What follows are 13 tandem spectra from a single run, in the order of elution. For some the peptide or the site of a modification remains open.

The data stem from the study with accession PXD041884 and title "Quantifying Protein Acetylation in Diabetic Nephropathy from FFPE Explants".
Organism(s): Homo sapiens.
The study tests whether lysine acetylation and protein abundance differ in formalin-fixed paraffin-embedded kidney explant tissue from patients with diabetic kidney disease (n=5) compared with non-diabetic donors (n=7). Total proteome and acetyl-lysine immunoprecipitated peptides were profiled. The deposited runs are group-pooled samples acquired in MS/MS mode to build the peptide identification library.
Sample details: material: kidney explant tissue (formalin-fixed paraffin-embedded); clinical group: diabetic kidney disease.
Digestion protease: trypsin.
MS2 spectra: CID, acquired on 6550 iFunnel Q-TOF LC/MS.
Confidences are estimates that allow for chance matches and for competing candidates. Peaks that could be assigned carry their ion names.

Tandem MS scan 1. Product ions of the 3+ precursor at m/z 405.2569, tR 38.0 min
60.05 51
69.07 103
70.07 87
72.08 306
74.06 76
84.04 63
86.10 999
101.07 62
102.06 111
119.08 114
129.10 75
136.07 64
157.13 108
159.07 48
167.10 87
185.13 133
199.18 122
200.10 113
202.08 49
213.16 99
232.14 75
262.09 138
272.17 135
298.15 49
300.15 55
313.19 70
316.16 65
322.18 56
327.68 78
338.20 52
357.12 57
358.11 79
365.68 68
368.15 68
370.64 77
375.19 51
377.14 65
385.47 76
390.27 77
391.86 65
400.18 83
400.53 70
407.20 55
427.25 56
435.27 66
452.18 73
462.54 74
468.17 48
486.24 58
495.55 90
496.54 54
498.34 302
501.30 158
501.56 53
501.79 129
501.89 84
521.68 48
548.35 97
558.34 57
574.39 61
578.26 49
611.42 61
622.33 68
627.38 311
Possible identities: unidentified

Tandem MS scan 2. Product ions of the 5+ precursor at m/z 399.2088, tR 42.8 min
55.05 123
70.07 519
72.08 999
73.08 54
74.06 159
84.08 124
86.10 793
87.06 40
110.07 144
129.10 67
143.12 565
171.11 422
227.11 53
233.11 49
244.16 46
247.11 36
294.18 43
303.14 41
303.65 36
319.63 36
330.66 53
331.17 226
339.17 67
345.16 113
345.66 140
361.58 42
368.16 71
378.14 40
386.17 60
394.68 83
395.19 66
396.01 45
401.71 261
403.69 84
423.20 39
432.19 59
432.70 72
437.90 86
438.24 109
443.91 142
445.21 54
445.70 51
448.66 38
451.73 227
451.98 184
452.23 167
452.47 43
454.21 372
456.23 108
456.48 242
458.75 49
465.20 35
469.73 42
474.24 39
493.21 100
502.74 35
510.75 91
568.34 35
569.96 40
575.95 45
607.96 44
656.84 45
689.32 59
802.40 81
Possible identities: no peptide assigned

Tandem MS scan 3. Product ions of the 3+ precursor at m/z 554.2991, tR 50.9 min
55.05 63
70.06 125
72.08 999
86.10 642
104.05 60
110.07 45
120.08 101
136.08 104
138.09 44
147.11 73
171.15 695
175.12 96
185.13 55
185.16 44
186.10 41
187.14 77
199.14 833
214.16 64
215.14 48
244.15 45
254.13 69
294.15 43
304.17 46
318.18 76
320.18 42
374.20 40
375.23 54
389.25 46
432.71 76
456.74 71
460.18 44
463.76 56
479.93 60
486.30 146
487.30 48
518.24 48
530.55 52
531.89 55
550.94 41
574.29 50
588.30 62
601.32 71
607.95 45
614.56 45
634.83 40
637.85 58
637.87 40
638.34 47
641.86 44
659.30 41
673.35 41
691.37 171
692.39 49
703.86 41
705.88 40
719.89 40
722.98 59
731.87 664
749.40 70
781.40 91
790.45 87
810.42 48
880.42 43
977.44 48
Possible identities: unknown

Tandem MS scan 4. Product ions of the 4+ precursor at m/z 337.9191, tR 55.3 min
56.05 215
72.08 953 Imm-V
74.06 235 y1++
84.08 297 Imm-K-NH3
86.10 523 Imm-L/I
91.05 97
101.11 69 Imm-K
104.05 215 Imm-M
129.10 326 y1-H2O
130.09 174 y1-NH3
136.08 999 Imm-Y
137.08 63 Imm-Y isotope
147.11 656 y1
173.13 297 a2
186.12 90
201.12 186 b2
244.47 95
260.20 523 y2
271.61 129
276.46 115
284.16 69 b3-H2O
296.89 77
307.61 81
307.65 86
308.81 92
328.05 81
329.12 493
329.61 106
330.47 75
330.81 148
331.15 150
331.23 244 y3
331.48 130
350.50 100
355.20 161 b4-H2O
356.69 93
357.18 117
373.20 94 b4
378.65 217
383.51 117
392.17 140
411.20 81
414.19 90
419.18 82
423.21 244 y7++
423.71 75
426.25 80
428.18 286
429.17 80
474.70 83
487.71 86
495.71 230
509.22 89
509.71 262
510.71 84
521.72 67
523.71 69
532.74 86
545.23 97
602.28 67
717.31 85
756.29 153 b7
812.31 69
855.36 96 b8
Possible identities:
  TVTAMDVVYALK, carrying a calcium ion in place of two protons (+37.947 Da) at an undetermined site, probability 90%
Organism: Homo sapiens

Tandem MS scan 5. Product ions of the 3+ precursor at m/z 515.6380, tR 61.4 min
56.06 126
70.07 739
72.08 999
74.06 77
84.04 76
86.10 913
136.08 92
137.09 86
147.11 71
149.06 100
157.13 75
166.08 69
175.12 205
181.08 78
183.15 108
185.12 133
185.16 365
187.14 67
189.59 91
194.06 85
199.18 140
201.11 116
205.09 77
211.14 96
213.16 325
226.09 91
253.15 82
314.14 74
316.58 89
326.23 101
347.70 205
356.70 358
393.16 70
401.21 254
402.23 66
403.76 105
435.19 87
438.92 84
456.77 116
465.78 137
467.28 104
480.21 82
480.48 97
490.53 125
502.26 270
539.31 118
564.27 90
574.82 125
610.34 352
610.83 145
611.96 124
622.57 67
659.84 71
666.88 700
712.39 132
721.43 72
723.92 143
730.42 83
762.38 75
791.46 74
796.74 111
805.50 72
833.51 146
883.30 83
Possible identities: unknown

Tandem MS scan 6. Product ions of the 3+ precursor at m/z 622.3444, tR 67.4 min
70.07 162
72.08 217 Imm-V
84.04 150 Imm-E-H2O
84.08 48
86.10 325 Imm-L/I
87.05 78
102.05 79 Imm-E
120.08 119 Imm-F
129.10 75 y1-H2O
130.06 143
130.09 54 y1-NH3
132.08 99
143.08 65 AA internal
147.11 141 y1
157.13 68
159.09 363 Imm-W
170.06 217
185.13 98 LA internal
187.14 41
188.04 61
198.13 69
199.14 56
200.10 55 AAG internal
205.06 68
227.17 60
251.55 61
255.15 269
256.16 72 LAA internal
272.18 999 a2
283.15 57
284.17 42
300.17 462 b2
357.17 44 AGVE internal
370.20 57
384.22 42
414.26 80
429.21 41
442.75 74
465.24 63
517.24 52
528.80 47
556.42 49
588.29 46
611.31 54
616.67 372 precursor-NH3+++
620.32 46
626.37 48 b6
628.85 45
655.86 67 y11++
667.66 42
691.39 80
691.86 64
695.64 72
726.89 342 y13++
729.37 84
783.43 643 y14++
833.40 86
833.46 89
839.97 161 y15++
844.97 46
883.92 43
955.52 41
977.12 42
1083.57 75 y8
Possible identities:
  WLLAAAGVEFEEK(me)FIK, probability 25%
  WLLAAAGVEFE(me)EKFIK, probability 5%
  WLLAAAGVE(me)FEEKFIK, probability 5%
  WLLAAAGVEFEE(me)KFIK, probability 5%

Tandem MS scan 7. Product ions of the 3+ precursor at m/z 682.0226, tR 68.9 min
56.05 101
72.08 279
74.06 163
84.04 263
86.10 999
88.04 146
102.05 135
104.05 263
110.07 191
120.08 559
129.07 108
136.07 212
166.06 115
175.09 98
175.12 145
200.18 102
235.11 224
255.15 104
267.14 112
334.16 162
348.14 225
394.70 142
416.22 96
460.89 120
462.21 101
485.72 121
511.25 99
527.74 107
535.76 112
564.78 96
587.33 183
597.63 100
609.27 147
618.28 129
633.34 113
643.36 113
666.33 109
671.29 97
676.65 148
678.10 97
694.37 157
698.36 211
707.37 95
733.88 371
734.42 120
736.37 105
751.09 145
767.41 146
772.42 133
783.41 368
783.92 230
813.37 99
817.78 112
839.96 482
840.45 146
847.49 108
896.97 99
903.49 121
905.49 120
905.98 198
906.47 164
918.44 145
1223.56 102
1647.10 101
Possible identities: not identified

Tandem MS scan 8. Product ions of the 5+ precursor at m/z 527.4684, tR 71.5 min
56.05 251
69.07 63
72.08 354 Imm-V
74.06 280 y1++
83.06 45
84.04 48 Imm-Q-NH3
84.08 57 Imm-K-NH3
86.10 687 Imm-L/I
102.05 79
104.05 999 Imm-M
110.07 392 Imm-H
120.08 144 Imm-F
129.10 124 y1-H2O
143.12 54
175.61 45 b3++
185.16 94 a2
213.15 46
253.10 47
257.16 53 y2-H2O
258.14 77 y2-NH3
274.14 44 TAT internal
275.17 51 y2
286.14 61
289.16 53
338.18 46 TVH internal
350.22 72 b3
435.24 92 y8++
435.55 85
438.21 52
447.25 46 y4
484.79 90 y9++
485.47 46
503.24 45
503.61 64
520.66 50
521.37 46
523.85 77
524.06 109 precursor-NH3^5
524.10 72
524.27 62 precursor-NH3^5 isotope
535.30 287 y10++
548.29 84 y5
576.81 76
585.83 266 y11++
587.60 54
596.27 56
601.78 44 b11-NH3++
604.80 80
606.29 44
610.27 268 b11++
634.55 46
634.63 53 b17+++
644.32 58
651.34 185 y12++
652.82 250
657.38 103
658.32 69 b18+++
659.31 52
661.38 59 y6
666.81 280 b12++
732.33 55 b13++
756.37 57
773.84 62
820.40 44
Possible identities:
  VIHDNFGIVEGLMTTVHAITATQK, carrying a potassium ion in place of a proton (+37.956 Da) at an undetermined site, probability 90%
Organism: Homo sapiens

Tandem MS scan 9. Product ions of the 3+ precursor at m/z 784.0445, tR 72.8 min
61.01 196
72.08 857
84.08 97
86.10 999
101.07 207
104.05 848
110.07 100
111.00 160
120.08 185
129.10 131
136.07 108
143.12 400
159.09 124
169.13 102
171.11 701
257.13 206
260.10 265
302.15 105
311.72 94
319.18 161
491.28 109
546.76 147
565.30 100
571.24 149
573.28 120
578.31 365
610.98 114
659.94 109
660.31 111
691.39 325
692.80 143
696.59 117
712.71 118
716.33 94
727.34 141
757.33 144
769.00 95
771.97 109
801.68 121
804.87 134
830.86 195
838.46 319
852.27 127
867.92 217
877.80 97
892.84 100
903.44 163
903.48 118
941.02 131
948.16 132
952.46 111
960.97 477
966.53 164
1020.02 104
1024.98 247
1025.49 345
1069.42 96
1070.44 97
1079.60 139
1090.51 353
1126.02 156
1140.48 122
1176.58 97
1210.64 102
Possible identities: no reliable match

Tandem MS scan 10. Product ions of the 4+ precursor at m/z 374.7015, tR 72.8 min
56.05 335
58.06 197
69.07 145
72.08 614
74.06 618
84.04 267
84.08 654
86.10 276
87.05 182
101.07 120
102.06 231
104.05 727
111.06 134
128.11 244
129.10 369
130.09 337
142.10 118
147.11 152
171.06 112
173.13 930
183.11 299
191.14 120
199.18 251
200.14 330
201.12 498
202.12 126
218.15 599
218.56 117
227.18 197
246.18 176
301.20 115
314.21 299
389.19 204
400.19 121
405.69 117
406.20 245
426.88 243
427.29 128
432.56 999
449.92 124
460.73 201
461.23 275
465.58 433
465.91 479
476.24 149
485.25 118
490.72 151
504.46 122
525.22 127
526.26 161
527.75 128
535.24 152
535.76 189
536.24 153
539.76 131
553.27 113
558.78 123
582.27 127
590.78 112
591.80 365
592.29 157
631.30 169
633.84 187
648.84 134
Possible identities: not identified

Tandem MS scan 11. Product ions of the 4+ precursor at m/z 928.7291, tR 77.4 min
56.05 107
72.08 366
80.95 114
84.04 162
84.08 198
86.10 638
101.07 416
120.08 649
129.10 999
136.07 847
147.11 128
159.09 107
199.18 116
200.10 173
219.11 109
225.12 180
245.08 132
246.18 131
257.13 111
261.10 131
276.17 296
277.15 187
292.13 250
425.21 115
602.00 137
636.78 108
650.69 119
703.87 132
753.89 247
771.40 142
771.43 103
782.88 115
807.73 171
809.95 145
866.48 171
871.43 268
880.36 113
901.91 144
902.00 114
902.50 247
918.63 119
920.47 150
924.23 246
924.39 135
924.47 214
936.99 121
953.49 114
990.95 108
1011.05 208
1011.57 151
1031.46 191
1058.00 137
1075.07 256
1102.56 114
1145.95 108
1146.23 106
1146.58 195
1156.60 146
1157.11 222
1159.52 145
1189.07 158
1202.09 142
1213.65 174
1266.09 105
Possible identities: unassigned

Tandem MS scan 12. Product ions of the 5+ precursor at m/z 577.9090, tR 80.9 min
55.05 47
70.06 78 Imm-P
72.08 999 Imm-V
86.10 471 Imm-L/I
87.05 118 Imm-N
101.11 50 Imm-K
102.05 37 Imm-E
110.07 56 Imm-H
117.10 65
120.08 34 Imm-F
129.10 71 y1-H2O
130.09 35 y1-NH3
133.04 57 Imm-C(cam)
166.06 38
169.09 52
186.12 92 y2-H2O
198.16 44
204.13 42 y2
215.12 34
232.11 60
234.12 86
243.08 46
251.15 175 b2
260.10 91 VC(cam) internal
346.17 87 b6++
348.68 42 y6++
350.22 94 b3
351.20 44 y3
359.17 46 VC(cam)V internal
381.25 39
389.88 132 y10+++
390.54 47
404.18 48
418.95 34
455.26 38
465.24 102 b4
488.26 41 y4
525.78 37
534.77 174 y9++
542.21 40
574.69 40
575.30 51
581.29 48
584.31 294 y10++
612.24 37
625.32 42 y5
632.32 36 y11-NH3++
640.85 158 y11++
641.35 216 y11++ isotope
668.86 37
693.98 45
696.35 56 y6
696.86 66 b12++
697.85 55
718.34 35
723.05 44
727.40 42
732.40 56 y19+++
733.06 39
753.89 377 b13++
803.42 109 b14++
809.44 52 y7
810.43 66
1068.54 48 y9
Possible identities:
  LHVDPEN(deam)FRLLGNVLVC(cam)VLAHHFGK, probability 65%
  LHVDPENFRLLGN(deam)VLVC(cam)VLAHHFGK, probability 20%
Organism: Homo sapiens

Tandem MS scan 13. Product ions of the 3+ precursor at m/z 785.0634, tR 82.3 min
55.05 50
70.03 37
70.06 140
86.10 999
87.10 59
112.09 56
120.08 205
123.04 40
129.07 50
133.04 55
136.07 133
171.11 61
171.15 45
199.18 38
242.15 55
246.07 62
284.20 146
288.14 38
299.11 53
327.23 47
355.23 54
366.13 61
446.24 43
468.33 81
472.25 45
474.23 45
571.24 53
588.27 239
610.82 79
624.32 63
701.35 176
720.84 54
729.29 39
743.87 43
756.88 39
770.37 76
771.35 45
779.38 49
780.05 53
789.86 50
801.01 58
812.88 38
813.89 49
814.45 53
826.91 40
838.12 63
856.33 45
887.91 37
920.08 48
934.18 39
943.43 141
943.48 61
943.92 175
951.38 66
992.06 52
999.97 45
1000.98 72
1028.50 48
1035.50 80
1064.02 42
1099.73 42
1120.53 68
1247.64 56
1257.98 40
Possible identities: not identified